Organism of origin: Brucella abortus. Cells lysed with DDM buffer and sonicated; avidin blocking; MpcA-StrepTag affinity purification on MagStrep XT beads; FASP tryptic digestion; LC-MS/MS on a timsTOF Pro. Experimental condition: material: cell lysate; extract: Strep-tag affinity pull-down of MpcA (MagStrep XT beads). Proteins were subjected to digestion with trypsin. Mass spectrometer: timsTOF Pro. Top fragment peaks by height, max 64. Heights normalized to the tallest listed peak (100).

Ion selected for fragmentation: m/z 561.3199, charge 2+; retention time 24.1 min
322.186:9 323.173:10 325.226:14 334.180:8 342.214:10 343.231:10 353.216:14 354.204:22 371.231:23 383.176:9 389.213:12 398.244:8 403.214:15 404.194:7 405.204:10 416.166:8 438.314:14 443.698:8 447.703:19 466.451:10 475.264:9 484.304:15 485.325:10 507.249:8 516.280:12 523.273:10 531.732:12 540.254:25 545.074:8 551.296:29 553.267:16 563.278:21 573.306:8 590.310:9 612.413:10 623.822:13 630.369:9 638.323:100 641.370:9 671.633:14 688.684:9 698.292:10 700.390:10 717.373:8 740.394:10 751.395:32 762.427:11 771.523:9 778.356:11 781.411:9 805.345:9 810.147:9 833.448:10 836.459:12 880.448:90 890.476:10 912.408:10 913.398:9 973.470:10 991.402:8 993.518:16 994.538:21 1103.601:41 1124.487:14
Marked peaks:
343.231  a3
353.216  b3-18
354.204  b3-17
371.231  b3
484.304  b4
551.296  y5
638.323  y6
751.395  y7
880.448  y8
993.518  y9
Possible sequences:
1) KLEISGVGYR	0.99
PTMs: none | Theoretical neutral mass: 1120.6241 Da | Cleavages seen: 5 of 9 | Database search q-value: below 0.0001 | Source protein: Large ribosomal subunit protein uL6 (rplF, Q57CS3) | Location: 86-95 | Protein's organism: Brucella abortus | Observed mass: 1120.625 Da | Order taken from the database: G6-R10